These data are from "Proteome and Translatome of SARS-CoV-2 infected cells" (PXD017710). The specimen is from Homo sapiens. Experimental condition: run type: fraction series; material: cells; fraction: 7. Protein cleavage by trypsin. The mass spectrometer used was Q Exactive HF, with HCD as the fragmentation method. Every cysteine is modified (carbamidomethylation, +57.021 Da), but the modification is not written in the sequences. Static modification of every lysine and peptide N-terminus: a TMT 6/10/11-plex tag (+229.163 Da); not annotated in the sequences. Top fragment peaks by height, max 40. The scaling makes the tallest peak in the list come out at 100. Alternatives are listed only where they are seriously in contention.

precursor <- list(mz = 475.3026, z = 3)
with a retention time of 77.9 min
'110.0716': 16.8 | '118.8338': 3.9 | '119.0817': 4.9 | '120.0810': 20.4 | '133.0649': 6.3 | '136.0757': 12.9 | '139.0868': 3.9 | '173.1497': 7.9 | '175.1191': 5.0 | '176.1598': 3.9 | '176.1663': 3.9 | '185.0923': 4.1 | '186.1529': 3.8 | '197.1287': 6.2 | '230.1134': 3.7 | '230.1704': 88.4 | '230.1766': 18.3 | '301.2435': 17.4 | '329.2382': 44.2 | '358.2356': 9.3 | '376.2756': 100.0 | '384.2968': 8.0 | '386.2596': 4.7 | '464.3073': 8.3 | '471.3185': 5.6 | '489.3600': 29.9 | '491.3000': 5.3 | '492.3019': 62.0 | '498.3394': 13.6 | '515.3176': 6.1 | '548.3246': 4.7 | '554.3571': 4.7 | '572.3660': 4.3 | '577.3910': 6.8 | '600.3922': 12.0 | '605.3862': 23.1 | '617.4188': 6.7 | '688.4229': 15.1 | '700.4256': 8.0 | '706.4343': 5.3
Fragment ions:
376.28	y1 +K
489.36	y2 +L
617.42	y3 +Q
329.24	b1 +V
492.30	b2 +Y
605.39	b3 +L
706.43	b4 +T
600.39	y3-NH3
688.42	b4-H2O
301.24	a1
464.31	a2
577.39	a3
230.11	int TQ
136.08	imm Y
230.17	tag ion
Proposed peptide: VYLTTQLK
Certainty: very high
Not ruled out: n/a
Mods: only the fixed ones; Monoisotopic mass: 1422.8852 Da; Explained intensity: 70%; From protein: Transcription termination factor 2 (TTF2, Q9UNY4); Protein positions: 415-422; Measured neutral mass: 1422.886 Da; Stretches of unproven order: none